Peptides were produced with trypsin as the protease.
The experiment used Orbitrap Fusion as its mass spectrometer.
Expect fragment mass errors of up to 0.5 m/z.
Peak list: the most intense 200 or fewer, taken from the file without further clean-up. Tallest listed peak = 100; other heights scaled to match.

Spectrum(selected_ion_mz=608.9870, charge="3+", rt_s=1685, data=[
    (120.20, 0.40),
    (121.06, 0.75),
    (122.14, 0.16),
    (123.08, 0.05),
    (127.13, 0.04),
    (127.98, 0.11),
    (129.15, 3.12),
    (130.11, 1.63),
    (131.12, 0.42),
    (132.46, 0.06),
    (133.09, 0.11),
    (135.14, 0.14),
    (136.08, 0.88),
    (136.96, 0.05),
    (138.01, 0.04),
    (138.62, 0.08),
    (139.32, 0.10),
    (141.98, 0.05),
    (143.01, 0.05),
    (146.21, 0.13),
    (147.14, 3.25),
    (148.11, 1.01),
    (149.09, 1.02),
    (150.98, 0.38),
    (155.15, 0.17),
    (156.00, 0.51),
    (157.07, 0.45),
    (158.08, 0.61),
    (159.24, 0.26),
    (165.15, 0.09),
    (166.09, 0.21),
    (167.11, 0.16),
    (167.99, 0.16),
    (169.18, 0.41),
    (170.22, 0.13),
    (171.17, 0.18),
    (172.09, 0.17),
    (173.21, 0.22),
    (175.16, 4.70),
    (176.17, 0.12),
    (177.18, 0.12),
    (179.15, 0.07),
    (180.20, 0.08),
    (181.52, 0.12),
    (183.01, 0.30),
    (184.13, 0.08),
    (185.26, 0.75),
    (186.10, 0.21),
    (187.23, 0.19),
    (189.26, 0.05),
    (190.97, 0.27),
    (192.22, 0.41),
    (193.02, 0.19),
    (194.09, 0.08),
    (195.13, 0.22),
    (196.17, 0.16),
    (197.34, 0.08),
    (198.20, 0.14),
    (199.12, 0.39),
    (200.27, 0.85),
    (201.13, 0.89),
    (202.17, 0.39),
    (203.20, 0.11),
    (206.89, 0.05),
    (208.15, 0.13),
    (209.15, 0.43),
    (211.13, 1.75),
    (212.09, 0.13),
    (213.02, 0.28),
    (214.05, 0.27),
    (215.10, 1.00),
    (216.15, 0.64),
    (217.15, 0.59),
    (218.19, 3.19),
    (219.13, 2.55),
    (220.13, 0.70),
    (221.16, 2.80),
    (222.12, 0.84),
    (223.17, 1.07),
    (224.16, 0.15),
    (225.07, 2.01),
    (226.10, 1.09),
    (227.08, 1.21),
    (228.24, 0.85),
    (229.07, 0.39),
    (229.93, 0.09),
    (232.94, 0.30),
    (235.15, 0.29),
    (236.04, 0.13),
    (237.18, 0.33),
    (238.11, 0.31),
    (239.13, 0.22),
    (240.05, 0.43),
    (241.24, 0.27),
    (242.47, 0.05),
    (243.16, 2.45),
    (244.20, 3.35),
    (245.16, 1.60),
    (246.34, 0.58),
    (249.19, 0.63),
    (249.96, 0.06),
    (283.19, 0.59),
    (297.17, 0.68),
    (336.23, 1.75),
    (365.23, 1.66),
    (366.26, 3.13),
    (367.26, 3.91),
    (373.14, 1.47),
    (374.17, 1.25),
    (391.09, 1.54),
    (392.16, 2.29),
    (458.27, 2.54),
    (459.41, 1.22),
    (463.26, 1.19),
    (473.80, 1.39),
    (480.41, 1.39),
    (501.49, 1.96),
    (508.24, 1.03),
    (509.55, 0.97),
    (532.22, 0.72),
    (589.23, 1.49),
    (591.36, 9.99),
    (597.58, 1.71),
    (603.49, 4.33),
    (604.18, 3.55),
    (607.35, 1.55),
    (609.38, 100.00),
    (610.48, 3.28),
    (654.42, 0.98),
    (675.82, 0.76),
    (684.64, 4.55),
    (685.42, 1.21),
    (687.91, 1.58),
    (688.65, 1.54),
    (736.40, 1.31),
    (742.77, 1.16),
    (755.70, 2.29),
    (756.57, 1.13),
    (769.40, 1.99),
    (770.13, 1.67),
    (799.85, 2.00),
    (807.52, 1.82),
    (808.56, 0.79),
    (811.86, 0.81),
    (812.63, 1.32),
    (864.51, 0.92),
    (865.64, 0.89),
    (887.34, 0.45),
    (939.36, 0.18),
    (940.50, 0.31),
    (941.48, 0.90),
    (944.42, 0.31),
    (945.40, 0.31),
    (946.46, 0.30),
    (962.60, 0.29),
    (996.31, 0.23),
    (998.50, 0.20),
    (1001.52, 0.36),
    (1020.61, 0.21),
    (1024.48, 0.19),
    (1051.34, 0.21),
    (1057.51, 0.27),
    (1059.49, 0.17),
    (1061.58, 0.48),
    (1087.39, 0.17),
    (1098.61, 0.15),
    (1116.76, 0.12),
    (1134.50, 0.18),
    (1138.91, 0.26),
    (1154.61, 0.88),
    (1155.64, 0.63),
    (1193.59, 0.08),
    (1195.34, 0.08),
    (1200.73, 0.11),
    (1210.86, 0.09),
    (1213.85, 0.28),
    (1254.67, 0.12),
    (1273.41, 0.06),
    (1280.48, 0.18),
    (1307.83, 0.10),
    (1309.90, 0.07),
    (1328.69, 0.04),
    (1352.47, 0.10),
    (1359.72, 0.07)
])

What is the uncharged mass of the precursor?
1823.939 Da = 3 × (m/z − 1.00728).

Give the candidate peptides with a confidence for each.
{"ARDDGRPLHAEVGYIR": "99%"}

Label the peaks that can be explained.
{"136.08": "immonium Y", "175.16": "y1", "200.27": "a2", "211.13": "b2-NH3", "336.23": "b6^2+", "458.27": "b4", "508.24": "y4", "654.42": "b6-NH3", "684.64": "y12^2+", "687.91": "b13^2+", "736.40": "y6", "769.40": "b14^2+", "799.85": "y14^2+", "807.52": "y7", "808.56": "y7 isotope", "944.42": "y8", "1057.51": "y9", "1154.61": "y10", "1155.64": "y10 isotope"}

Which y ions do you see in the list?
y1, y4, y6, y7, y8, y9, y10, y12 and y14.

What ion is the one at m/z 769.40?
At m/z 769.40 the ion is b14^2+, which denotes the first 14 residues (ARDDGRPLHAEVGY), charge 2+.

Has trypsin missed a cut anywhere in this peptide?
1: after R2.